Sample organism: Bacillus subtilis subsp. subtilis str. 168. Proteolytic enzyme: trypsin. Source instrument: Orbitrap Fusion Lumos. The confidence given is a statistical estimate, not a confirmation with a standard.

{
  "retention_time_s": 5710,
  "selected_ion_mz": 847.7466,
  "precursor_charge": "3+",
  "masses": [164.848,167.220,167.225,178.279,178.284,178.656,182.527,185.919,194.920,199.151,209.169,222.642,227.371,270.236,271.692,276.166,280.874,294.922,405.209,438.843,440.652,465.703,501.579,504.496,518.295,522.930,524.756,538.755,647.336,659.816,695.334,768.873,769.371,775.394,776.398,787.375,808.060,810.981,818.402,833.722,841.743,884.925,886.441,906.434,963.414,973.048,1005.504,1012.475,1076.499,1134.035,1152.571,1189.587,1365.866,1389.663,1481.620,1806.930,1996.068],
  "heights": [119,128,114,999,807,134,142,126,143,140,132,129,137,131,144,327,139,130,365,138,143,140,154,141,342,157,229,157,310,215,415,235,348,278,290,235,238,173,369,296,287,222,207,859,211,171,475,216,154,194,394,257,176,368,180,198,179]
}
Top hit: YNDIREGDILEAFVMQEIERT [0.99]
Theoretical neutral mass: 2540.2217 Da; Error: -1.5 ppm; Intensity explained: 46%; Bond coverage: 12 of 20; Source protein: Translation initiation factor IF-2 (infB, P17889); Residues the ladder does not order: Y1-D8, R20-T21
Fragment assignments: 276.166 = y2, 405.209 = y3, 518.295 = y4, 647.336 = y5, 775.394 = y6, 906.434 = y7, 1005.504 = y8, 1152.571 = y9, 963.414 = b8, 1076.499 = b9, 538.755 = b9²⁺, 1189.587 = b10, 659.816 = b11²⁺, 1389.663 = b12, 695.334 = b12²⁺, 768.873 = b13²⁺, 818.402 = b14²⁺, 1012.475 = b17²⁺, 841.743 = precursor-H2O³⁺, 769.371 = b13²⁺ iso1